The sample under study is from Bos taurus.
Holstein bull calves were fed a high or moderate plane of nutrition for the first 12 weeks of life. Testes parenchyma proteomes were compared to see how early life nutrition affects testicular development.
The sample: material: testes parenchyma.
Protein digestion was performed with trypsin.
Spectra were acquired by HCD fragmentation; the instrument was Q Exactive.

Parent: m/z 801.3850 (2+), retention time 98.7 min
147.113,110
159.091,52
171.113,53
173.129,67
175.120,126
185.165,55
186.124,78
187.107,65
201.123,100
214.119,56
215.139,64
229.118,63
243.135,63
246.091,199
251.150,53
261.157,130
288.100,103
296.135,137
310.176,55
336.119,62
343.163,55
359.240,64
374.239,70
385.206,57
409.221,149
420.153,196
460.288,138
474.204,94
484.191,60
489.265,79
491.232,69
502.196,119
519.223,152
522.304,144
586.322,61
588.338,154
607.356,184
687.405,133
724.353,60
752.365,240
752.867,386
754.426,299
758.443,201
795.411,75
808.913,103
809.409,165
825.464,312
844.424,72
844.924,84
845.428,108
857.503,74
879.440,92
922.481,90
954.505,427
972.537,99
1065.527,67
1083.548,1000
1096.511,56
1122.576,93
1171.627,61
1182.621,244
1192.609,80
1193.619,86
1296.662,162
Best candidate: SSMNVEEAFFTLAR
Reliability: near certain, 99%
Modified residues: none | Elemental formula: C70H108N18O23S | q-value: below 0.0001 | Protein: Ras-related protein Rab-8B (RAB8B, Q2HJI8) | Residues: 154-167
Annotated peaks:
175.120	y1
186.124	int NV-CO
201.123	int VE-CO
214.119	int NV
215.139	int TL
229.118	int VE
246.091	int MN
288.100	b3-H2O
343.163	int NVE
359.240	y3
420.153	b4
460.288	y4
474.204	int MNVE
491.232	a5
502.196	b5-NH3
519.223	b5
607.356	y5
754.426	y6
825.464	y7
954.505	y8
1083.548	y9
1182.621	y10
1296.662	y11
Likely interfering peptide: SAHLLPEHIFDGEGLASSFGYDVAVVDLNK/4 at m/z 800.90, with y1 147.113, y2 261.157, b3 296.135, y3 374.239, b4 409.221, y4 489.265, b5 522.304, y5 588.338, y6 687.405, y7 758.443, y9 972.537